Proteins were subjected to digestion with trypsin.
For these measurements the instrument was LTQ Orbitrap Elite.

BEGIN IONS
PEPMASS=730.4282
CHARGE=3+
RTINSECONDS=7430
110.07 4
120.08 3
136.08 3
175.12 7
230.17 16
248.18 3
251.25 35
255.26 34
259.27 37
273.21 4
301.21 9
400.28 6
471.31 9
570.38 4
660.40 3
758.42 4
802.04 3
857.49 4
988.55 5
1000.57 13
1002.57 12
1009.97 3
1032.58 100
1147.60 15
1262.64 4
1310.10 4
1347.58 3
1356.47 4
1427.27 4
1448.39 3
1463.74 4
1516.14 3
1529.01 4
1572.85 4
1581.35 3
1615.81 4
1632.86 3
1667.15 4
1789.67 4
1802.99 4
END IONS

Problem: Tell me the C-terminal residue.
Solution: R (arginine).

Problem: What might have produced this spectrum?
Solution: [+229.1629]-AVAVK[+229.1629]DDPQFTIAVTR - confident, 99%

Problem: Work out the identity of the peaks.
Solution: 120.08 (immonium F); 175.12 (y1+); 230.17 (intact tag); 273.21 (a1+); 301.21 (b1+); 400.28 (b2+); 471.31 (b3+); 570.38 (b4+); 660.40 (y6+); 1032.58 (y9+); 1147.60 (y10+); 1262.64 (y11+)

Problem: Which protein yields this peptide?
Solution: DUF4200 domain-containing protein (MGAL_10B056107, A0A8B6DZX5), residues 123 to 138.

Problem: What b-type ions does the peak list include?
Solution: b1, b2, b3 and b4.

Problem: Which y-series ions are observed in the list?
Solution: y1, y6, y9, y10 and y11.